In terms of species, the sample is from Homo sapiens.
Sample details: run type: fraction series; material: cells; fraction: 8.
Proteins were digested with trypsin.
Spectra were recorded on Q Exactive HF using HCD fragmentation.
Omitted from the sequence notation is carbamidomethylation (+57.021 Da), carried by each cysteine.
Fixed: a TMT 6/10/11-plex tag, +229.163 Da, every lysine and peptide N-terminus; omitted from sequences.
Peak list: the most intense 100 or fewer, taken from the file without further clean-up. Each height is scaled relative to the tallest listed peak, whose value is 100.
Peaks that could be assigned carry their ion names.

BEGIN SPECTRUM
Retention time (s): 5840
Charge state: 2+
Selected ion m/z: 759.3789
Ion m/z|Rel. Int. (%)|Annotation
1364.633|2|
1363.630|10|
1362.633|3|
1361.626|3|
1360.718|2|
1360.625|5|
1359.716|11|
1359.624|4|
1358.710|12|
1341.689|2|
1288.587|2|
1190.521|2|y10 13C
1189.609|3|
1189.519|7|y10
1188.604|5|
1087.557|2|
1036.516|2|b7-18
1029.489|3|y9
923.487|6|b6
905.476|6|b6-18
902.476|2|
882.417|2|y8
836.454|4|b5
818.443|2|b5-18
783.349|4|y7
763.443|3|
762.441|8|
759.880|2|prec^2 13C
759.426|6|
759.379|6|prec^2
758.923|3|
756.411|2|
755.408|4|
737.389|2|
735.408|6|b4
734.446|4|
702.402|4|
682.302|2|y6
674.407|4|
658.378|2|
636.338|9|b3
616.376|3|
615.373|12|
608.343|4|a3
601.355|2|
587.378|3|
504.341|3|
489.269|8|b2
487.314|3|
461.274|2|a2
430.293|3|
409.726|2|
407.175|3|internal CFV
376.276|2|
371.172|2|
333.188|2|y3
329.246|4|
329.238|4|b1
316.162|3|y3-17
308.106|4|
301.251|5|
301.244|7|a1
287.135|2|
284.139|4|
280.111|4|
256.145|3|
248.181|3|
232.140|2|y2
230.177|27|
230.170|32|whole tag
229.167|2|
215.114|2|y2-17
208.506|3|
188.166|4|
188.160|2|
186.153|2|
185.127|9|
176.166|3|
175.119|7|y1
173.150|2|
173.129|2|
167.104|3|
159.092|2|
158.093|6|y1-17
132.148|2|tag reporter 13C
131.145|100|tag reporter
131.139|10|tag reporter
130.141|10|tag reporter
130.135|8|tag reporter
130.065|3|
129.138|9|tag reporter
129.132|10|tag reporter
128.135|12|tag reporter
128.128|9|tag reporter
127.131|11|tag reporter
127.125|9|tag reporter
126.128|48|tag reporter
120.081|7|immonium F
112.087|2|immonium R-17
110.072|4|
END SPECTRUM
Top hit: VCFVTSMMTGR (very strong, 99%)
Mods: only the fixed ones
Elemental formula: C61[13C]4H109N16[15N]O18S3
Error: +1.9 ppm
Matched intensity: 62%
Bonds covered: 9 of 10
Source protein: Retrotransposon-derived protein PEG10 (PEG10, Q86TG7)
Position in protein: 118-128
Organism: Homo sapiens
Measured neutral mass: 1516.743 Da
Order not shown by the fragments: none